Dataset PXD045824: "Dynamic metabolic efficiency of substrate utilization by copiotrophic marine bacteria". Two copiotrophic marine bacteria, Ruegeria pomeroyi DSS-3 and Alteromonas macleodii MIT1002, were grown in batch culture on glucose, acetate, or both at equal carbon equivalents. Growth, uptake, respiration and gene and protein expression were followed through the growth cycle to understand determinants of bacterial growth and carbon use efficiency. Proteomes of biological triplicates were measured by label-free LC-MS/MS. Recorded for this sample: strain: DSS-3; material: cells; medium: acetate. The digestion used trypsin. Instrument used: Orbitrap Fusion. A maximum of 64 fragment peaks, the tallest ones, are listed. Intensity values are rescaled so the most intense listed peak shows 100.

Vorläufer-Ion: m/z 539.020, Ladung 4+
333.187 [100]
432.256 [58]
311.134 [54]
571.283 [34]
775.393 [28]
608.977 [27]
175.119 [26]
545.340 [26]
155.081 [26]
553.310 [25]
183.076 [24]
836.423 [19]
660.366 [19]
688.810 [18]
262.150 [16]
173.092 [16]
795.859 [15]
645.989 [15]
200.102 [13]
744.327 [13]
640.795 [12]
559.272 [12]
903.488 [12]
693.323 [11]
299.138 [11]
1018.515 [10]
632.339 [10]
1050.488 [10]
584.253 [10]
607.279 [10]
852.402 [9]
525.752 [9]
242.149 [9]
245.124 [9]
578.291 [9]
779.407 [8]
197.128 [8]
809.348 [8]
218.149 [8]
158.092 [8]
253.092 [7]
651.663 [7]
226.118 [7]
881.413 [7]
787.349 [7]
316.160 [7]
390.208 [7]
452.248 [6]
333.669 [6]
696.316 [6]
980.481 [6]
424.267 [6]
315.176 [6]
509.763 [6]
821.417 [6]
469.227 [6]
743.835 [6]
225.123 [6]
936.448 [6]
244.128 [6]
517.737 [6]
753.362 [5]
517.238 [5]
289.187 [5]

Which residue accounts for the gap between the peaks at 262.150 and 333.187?
Peak-to-peak difference 71.037; matches alanine (A), residue mass 71.037.

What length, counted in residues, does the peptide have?
Peptide length = 19 residues.

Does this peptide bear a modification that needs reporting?
None.

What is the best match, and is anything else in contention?
EAQLGDREVHDKDDLVASR, probability 0.99

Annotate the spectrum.
mz,ion
333.187,y3
432.256,y4
311.134,b3-H2O
571.283,y15³⁺
775.393,y7
608.977,y16³⁺
175.119,y1
545.340,y5
183.076,b2-H2O
660.366,y6
262.150,y2
173.092,a2
795.859,b14-H2O²⁺
200.102,AQ internal
559.272,b10-H2O²⁺
903.488,y8
1018.515,y9
852.402,b15-H2O²⁺
245.124,y2-NH3
578.291,y10²⁺
158.092,y1-NH3
253.092,HD internal
651.663,y17³⁺
881.413,b8-H2O
316.160,y3-NH3
452.248,y8²⁺
980.481,b9-H2O
315.176,y3-H2O
509.763,y9²⁺
244.128,DK internal
Probably co-isolated: IQYYNDKSDAMAAK, 3+, precursor 539.92. Ions: y2 218.149, b2 242.149, y3 289.187, y7 693.323, y8 821.417, y9 936.448, y10 1050.488